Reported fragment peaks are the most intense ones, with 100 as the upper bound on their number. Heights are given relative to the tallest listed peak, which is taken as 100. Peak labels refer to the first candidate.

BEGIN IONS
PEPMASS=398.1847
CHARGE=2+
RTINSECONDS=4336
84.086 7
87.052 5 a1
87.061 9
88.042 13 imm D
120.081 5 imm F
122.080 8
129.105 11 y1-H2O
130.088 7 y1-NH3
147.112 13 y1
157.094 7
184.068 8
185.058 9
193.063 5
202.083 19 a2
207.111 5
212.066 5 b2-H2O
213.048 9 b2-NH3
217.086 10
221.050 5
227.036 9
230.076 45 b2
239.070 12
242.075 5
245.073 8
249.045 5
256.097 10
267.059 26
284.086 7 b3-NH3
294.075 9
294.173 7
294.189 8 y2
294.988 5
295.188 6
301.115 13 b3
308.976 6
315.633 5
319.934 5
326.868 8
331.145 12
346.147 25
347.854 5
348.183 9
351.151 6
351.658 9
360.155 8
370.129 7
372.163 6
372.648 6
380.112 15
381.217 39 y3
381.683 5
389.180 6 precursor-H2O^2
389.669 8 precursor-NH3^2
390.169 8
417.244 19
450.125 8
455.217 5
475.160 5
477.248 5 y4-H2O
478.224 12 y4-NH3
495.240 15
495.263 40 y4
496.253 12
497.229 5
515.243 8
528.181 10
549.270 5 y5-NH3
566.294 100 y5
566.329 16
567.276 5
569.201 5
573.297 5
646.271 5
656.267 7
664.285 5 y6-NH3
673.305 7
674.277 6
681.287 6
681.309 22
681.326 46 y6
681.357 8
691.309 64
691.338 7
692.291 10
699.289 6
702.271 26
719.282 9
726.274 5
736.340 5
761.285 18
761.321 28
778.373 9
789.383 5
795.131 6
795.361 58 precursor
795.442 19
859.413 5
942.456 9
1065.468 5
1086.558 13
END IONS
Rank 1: NDANSFK
Posterior probability: 99%
Close rivals: none close
PTMs: none
Elemental formula: C33H50N10O13
Error: -1.3 ppm
Cleavages seen: 6 of 6
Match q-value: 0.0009
From protein: CagF protein (cagF, E0WJY9)
Order taken from the database: none

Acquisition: Digested with trypsin.